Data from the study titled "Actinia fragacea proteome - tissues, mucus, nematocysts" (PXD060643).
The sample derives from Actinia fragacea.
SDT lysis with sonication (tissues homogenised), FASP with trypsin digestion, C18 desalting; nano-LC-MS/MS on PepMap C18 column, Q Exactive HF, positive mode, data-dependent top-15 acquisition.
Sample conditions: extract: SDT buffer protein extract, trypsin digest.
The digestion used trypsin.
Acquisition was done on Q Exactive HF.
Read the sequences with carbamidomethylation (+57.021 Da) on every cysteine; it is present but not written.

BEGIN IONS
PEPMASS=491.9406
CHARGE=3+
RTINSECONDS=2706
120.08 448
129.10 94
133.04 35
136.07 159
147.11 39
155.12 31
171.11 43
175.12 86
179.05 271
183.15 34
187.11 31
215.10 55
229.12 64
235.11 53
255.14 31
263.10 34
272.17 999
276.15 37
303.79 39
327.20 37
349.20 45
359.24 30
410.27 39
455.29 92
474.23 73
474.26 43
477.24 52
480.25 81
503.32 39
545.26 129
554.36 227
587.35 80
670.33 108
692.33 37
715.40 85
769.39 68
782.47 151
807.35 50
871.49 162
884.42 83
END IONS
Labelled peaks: 175.12 (y1) | 272.17 (y2) | 474.23 (y4) | 545.26 (y5) | 692.33 (y6) | 455.29 (b4) | 554.36 (b5) | 782.47 (b7) | 255.14 (y2-NH3) | 229.12 (internal ID) | 235.11 (internal DF-CO) | 263.10 (internal DF) | 327.20 (internal NLV) | 120.08 (F immonium)
ID: KNLVVIDFASDPR, probability 0.99
Calculated mass: 1472.7987 Da; Matched intensity: 57%; Precursor neutral mass: 1472.800 Da; Residues whose order the peaks leave open: K1-V4, I6-D7, S10-D11